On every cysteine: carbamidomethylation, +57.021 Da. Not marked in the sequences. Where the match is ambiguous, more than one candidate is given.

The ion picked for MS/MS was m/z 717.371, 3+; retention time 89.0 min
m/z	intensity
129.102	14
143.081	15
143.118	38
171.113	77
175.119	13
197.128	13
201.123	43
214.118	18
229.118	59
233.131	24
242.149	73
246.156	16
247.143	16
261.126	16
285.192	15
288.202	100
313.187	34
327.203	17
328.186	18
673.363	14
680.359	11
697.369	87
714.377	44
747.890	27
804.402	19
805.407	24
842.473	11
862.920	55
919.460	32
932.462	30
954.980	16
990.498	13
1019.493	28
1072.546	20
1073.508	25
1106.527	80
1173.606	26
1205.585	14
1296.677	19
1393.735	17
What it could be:
  VAAALDDTPPDELKPDVDIR [99%]
Explained intensity: 71%
Bonds covered: 12 of 19
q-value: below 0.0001
Observed mass: 2149.091 Da
Residues the ladder does not order: V1-A2, P10-L13, P15-D18
Fragment ions: 175.119 -> y1 +R, 288.202 -> y2 +I, 714.377 -> y6, 842.473 -> y7 +K, 1296.677 -> y11, 1393.735 -> y12 +P, 697.369 -> y12(2+), 747.890 -> y13(2+) +T, 805.407 -> y14(2+) +D, 862.920 -> y15(2+) +D, 919.460 -> y16(2+) +L, 954.980 -> y17(2+) +A, 990.498 -> y18(2+) +A, 171.113 -> b2 +VA, 242.149 -> b3 +A, 313.187 -> b4 +A, 143.118 -> a2, 285.192 -> a4, 143.081 -> int. AA, 201.123 -> int. LD-28, 214.118 -> int. AAA, 229.118 -> int. LD, 327.203 -> int. AAAL, 328.186 -> int. VDI, 680.359 -> int. PPDELK

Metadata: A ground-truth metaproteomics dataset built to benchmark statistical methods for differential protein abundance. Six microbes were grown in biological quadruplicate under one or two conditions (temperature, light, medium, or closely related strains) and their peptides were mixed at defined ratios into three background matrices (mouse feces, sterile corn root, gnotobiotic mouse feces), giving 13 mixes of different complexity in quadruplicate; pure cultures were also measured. Proteolysis was carried out with trypsin. Mass spectrometer: Orbitrap Exploris 480. Fragmentation method: HCD.